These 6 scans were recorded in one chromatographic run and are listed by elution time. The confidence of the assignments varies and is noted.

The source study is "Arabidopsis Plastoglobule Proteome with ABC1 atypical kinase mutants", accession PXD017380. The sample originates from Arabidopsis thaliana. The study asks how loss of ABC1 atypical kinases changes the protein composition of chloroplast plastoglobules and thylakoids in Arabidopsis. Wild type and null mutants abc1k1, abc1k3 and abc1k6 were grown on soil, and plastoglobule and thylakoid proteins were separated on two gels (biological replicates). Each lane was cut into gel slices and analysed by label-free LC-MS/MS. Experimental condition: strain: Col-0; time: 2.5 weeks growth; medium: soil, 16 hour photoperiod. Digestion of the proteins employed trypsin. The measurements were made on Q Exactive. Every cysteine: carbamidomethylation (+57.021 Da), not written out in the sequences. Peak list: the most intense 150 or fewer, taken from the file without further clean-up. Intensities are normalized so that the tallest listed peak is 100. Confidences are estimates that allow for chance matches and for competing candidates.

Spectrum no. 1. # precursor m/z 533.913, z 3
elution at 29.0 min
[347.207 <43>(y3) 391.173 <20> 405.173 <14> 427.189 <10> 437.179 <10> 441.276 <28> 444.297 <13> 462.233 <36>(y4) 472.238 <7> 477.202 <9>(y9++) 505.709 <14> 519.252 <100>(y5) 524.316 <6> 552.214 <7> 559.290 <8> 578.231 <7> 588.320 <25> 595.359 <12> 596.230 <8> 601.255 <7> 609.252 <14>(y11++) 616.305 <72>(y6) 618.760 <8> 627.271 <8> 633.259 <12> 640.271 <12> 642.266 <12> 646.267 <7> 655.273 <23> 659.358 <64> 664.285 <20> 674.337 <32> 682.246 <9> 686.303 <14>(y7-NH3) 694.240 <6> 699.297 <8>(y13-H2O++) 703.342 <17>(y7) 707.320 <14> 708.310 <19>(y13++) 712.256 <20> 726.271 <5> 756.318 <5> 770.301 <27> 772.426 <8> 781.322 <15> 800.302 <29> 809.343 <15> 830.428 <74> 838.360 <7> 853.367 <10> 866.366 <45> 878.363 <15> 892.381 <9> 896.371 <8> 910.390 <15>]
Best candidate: ALPTYTPESPGDATR, carrying an aluminium ion in place of three protons (+23.958 Da) at an undetermined site (confidence 90%)

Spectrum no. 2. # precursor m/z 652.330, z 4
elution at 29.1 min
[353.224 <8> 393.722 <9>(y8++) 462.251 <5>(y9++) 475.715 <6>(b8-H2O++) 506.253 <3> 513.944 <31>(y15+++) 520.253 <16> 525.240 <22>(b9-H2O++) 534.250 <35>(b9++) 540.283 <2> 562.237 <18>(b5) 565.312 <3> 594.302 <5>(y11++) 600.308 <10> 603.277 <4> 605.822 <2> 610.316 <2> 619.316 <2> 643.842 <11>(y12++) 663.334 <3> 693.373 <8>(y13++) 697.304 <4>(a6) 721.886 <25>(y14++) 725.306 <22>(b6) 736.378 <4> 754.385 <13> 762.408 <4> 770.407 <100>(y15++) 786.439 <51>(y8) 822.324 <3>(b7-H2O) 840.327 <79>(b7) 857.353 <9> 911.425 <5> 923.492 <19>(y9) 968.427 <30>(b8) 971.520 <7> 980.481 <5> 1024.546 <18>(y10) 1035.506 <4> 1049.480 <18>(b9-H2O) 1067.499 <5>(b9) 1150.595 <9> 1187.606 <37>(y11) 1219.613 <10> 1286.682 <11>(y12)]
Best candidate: HGH(+15.99)VDYDKVPGVVYTHPEVASVGK (confidence 35%) or H(+15.99)GHVDYDKVPGVVYTHPEVASVGK (confidence 35%)

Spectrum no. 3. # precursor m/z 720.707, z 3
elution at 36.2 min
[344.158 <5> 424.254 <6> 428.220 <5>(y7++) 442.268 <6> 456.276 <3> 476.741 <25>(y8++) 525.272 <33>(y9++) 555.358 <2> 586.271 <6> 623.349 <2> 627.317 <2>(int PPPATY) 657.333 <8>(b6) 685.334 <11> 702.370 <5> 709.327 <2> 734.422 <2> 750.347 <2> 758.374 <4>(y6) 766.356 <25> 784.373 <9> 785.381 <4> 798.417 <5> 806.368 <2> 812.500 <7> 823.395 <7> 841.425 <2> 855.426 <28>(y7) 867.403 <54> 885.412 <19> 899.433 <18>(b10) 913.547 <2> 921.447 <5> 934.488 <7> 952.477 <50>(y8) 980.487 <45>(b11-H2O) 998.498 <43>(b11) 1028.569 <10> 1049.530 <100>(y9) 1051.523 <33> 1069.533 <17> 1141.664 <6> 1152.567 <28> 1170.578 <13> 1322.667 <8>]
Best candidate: IAEPVM(+15.99)GAGGVIPPPATYFEK (confidence 85%)
Calculated mass: 2159.0973 Da; Share of listed intensity explained: 53%; Backbone bonds with an ion: 7 of 20; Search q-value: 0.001; Residues whose order the peaks leave open: I1-M6, G7-G10, A16-K21

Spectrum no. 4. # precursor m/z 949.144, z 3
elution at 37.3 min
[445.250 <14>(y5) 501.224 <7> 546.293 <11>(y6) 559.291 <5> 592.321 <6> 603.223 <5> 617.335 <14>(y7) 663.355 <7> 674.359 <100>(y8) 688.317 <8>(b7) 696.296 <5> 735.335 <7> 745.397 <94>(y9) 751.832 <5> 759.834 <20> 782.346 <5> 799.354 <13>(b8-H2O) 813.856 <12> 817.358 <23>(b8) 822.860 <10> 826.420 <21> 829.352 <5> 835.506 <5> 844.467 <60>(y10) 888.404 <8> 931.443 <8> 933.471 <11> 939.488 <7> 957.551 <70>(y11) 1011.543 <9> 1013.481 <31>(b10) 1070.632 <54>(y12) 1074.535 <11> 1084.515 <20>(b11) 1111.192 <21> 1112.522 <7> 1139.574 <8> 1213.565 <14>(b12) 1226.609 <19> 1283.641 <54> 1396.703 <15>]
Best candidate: LTN(+0.98)GATEEPVAEM(+15.99)GTSGIILVAGATGGVGR (confidence 80%)

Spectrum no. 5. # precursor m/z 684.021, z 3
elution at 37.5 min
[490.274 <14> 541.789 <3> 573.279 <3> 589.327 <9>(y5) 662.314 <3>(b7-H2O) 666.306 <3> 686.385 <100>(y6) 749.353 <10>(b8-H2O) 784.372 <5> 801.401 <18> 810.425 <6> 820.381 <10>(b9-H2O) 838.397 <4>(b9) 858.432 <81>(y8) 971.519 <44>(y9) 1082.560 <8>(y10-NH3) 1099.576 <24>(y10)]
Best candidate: TASTTFASAIQIGDPVSIDR (confidence 90%)
Calculated mass: 2049.0378 Da; Share of listed intensity explained: 85%; Backbone bonds with an ion: 6 of 19; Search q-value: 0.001; Residues whose order the peaks leave open: T1-A9, G13-D14, V16-R20

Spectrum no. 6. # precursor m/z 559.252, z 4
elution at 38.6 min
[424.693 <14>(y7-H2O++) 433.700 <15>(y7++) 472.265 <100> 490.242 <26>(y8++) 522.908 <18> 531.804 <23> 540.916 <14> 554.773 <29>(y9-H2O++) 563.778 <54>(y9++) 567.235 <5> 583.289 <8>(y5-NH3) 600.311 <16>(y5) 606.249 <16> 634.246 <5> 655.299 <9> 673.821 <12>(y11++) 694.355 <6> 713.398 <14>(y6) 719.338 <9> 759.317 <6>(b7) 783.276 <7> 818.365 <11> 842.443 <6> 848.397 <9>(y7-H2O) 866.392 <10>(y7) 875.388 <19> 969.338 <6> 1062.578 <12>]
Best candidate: ASNLEEDEGYFLELQPAER + an aluminium ion in place of three protons (+23.958 Da) (site open) (confidence 40%)